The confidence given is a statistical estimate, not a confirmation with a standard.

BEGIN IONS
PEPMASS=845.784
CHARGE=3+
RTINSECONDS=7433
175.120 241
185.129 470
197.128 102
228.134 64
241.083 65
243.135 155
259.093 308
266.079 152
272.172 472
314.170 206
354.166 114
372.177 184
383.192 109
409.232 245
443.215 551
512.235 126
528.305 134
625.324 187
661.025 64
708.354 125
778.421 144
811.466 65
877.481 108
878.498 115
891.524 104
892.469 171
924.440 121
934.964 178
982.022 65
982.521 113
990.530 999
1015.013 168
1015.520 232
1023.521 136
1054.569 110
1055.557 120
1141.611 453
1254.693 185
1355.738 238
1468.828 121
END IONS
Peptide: ALEEIPVGEELTISYIQQLHPR (99%)
Mods: none
Molecular formula: C114H183N29O36
Bonds covered: 15 of 21
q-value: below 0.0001
Residues the ladder does not order: A1-L2, P6-V7, G8-E10, Q17-L19
Peak identities: 990.530 = y17^2; 443.215 = b4; 272.172 = y2; 185.129 = b2; 1141.611 = y9; 259.093 = internal-EE; 409.232 = y3; 175.120 = y1; 1355.738 = y11; 314.170 = b3; 1254.693 = y10; 372.177 = internal-LEE; 892.469 = y15^2; 243.135 = internal-LE; 778.421 = y6; 512.235 = internal-PVGEE; 1468.828 = y12; 354.166 = internal-LEE-H2O; 982.521 = y17-NH3^2 M+1; 1054.569 = y8; 383.192 = internal-PVGE; 891.524 = y7; 197.128 = internal-PV; 982.022 = y17-NH3^2; 241.083 = internal-EE-H2O

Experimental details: Material from Nematostella vectensis was analysed. Protease for the digest: trypsin. Fragment spectra were generated by HCD and measured on Q Exactive.